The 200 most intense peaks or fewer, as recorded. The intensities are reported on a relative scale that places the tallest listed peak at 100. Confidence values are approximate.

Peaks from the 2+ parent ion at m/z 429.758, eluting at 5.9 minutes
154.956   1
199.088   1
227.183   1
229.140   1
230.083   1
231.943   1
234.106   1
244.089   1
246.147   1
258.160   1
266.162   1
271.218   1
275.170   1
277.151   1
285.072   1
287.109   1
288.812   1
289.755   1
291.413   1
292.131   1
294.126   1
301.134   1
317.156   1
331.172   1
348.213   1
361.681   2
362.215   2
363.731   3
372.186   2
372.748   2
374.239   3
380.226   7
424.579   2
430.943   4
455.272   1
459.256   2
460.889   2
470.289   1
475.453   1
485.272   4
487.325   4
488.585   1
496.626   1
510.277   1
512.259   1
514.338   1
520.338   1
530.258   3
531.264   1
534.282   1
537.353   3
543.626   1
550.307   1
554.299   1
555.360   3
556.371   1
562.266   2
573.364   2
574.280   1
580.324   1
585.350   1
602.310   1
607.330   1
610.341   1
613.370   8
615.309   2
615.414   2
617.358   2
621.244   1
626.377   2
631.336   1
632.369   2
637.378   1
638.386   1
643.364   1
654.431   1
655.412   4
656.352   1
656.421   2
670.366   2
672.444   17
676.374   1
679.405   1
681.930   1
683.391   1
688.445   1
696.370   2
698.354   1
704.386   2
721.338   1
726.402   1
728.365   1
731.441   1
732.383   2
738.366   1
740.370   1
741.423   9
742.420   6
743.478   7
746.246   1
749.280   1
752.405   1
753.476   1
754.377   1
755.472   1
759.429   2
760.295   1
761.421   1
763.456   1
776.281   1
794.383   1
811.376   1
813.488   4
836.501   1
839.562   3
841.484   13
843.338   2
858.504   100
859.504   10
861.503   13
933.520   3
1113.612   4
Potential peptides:
- DAGKIKQV - high
Modifications: none; Molecular formula: C37H67N11O12; Monoisotopic mass: 857.4971 Da; Explained intensity: 55%; Bond coverage: 7 of 7; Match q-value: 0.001; Stretches of unproven order: none
Identified fragments: b3 (244.09) | y2 (246.15) | b7-H2O++ (362.22) | y7-NH3++ (363.73) | b4 (372.19) | y3 (374.24) | y4-NH3 (470.29) | b5 (485.27) | y4 (487.33) | b6 (613.37) | y5 (615.41) | y6-NH3 (655.41) | y6-NH3 M+1 (656.42) | y6 (672.44) | b7 (741.42) | b7 M+1 (742.42) | y7 (743.48) | precursor (858.50) | precursor M+1 (859.50)

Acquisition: The sample is from Homo sapiens. Experimental condition: material: pancreatic islets; clinical group: non-diabetic donor; treatment: none (untreated); extract: HLA class I-bound peptides (W6/32 immunoprecipitation). No protease was added before measurement. The instrument used was timsTOF SCP.